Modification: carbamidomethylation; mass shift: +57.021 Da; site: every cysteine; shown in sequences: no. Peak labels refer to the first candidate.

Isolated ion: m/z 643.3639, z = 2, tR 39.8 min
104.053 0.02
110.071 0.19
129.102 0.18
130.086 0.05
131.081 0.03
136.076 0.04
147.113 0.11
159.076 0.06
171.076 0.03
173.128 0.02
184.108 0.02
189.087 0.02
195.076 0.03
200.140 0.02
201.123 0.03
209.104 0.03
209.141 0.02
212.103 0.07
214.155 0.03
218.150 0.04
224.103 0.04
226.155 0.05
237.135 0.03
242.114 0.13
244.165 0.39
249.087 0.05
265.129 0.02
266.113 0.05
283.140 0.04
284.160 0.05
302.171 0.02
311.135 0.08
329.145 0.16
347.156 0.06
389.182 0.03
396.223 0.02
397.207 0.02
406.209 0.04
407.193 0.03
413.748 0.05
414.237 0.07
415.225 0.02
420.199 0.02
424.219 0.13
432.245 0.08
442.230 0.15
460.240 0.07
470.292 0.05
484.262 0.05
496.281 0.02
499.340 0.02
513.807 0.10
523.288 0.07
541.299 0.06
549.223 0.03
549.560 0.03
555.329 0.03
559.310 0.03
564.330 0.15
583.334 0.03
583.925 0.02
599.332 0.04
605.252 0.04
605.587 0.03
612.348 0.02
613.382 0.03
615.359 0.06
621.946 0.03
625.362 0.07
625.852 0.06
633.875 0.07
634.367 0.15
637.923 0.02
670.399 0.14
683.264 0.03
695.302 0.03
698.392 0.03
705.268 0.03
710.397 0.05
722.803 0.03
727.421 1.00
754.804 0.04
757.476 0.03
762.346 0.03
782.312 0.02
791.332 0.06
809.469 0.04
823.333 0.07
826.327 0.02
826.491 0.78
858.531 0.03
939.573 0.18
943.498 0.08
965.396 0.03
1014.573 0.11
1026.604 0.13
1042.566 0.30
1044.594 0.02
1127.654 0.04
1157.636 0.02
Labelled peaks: 129.102 = y1-H2O | 130.086 = y1-NH3 | 131.081 = a2 | 147.113 = y1 | 159.076 = b2 | 171.076 = int TS-H2O | 173.128 = int SL-CO | 189.087 = int TS | 201.123 = int SL | 226.155 = y2-H2O | 242.114 = b3-H2O | 244.165 = y2 | 284.160 = int TSL-H2O | 302.171 = int TSL | 329.145 = b4-H2O | 347.156 = b4 | 413.748 = y8^2 | 432.245 = a5 | 442.230 = b5-H2O | 460.240 = b5 | 470.292 = y9^2 | 499.340 = y4 | 513.807 = y10^2 | 541.299 = b6-H2O | 555.329 = y11-H2O^2 | 559.310 = b6 | 564.330 = y11^2 | 613.382 = y5 | 670.399 = y6 | 710.397 = y7-NH3 | 727.421 = y7 | 809.469 = y8-NH3 | 826.491 = y8 | 939.573 = y9 | 943.498 = b10 | 1014.573 = a11 | 1026.604 = y10 | 1042.566 = b11 | 1127.654 = y11
Assignment: GTTSLVGGNRVPK
Chance of being right: 0.99
Mods: none | Molecular formula: C54H96N18O18 | Mass error: -1.4 ppm | Share of listed intensity explained: 66% | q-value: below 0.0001 | Protein match: Corrinoid adenosyltransferase (DWX27_17050, A0A3E4IQC7) | Taxon: Bacteroides intestinalis | Order not fixed by the main ion series: G1-T2

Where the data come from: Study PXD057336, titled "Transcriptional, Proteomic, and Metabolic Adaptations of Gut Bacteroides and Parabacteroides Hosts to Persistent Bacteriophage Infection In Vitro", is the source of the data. Proteins were proteolysed with trypsin. MS instrument: Orbitrap Exploris 480 | fragmentation: HCD.